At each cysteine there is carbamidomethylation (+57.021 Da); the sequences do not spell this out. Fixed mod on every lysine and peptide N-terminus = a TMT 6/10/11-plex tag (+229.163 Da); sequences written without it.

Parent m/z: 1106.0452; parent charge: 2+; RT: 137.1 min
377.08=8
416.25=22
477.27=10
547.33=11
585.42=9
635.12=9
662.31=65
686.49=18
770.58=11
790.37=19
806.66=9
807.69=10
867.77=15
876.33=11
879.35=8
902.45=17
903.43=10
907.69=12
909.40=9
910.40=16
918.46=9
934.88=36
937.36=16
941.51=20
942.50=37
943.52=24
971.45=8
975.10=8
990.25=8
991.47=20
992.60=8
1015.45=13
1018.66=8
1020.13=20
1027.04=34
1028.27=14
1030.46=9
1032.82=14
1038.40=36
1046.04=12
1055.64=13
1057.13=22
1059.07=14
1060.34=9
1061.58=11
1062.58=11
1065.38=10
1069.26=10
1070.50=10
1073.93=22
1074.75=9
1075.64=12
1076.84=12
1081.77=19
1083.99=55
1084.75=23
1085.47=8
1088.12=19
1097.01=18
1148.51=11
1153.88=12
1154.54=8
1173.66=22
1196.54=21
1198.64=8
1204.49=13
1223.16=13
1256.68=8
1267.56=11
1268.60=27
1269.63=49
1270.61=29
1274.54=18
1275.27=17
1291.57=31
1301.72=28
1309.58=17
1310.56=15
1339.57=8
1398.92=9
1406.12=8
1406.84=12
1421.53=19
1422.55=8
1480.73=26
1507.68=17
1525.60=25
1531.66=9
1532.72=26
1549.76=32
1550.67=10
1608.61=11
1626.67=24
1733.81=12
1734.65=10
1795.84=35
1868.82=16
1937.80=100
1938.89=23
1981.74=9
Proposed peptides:
1. ADMDQFTASISETPVDVR: very strong, 99%
Molecular formula: C91[13C]4H152N23[15N]O34S
Theoretical neutral mass: 2210.0728 Da
Precursor error: +1.4 ppm
Backbone bonds with an ion: 11 of 17
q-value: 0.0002
From protein: Amyloid beta precursor like protein 2 (APLP2, Q06481)
Measured neutral mass: 2210.076 Da
Order not shown by the fragments: A1-D2, A8-S9, S11-E12, P14-D16, V17-R18
Fragment matches:
1937.80 → b16
662.31 → b4
1038.40 → b7
1795.84 → y16
1549.76 → y14
1291.57 → b10-H2O
1532.72 → y14-NH3
1525.60 → b12
1626.67 → b13
1938.89 → b16 M+1
416.25 → b2
1173.66 → y11
1196.54 → b9
790.37 → b5
1097.01 → precursor-H2O²⁺
1274.54 → y12
686.49 → y6
1309.58 → b10
1507.68 → b12-H2O
902.45 → y8
937.36 → b6
1310.56 → b10 M+1
1015.45 → y9
547.33 → b3
903.43 → y8 M+1
1550.67 → y14 M+1
909.40 → a6
585.42 → y5

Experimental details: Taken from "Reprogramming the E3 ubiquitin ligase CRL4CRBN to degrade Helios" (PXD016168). The sample was taken from Homo sapiens. Recorded for this sample: run type: fraction series; strain: Jurkat; material: cells; health: T-cell acute lymphoblastic leukemia cell line; time: 4 hours; tmt channels: vehicle (DMSO) x3, ALV1 1 µM, ALV2 1 µM; fraction: 5. Proteolysis: trypsin. Fragmentation: CID; instrument: Orbitrap Fusion Lumos. Low-resolution MS/MS; allow 0.5 m/z on fragment masses.